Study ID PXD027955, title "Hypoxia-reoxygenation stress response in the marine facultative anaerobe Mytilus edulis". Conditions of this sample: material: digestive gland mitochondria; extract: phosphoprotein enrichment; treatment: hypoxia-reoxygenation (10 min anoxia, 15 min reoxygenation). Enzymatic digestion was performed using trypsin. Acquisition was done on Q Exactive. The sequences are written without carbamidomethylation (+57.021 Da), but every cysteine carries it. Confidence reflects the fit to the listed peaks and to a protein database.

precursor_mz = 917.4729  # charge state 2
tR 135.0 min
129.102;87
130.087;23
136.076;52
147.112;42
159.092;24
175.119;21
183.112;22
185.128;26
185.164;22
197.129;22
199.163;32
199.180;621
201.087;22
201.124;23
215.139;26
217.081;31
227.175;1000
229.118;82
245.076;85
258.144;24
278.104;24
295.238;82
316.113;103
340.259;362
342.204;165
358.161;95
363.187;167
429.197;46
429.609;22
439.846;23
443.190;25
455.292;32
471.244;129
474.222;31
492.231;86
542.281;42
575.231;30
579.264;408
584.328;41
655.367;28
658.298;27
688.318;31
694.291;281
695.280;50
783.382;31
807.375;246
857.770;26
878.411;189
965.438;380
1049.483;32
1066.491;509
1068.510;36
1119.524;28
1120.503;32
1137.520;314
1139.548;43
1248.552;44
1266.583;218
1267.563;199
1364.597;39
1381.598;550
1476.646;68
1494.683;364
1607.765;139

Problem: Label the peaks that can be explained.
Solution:
y1 147.112
y3 363.187
y4 492.231
y5 579.264
y6 694.291
y7 807.375
y8 878.411
y9 965.438
y10 1066.491
y11 1137.520
y12 1266.583
y13 1381.598
y14 1494.683
y15 1607.765
b2 227.175
b3 340.259
y1-H2O 129.102
y1-NH3 130.087
y2-H2O 258.144
y4-H2O 474.222
y11-H2O 1119.524
y11-NH3 1120.503
y12-H2O 1248.552
a2 199.180
int(AL) 185.128
int(EA) 201.087
int(LD-CO) 201.124
int(SE) 217.081
int(LD) 229.118
int(DE) 245.076
int(DEA) 316.113
int(LLD) 342.204
int(LDE) 358.161
int(LDEA) 429.197
int(LLDE) 471.244

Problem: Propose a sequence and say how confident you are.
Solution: ILLLDEATSALDSESEK, confident, 99%

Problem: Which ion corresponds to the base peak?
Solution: m/z 227.175 represents b2, namely the first 2 residues (IL), charge 1+.

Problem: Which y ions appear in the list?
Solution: y1, y3, y4, y5, y6, y7, y8, y9, y10, y11, y12, y13, y14 and y15.

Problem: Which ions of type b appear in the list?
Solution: b2 and b3.

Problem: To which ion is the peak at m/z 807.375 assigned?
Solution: The peak at m/z 807.375 is assigned to y7, which represents the last 7 residues (LDSESEK), charge 1+.